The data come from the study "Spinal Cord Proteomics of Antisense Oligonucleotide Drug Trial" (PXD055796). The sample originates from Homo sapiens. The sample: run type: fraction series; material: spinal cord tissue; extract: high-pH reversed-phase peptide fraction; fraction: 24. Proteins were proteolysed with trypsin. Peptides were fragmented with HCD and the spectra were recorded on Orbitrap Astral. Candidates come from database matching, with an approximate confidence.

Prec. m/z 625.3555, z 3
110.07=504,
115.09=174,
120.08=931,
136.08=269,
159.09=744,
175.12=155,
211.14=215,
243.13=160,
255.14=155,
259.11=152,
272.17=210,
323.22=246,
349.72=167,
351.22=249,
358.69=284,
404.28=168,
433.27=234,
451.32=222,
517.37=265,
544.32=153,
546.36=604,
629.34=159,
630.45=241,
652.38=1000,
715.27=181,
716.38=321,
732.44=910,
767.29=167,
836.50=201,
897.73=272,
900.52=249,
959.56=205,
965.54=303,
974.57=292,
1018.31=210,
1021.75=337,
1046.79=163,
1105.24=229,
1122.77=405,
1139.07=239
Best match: [+304.2071]-QLWIELAPLSM[+15.9949]PR - confident, 99%
Modified residues: a TMTpro tag on the N-terminus and oxidation on M11; Calculated monoisotopic mass: 1873.0456 Da; Explained intensity: 44%; Backbone bonds with an ion: 7 of 12; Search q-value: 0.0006; Species: Homo sapiens; Observed mass: 1873.045 Da
Annotation: {"175.12": "y1", "272.17": "y2", "716.38": "y6", "358.69": "y6^2+", "433.27": "b1", "546.36": "b2", "732.44": "b3", "974.57": "b5", "255.14": "y2-NH3", "652.38": "y6-CH4SO", "836.50": "y8-CH4SO", "965.54": "y9-CH4SO", "159.09": "imm(W)"}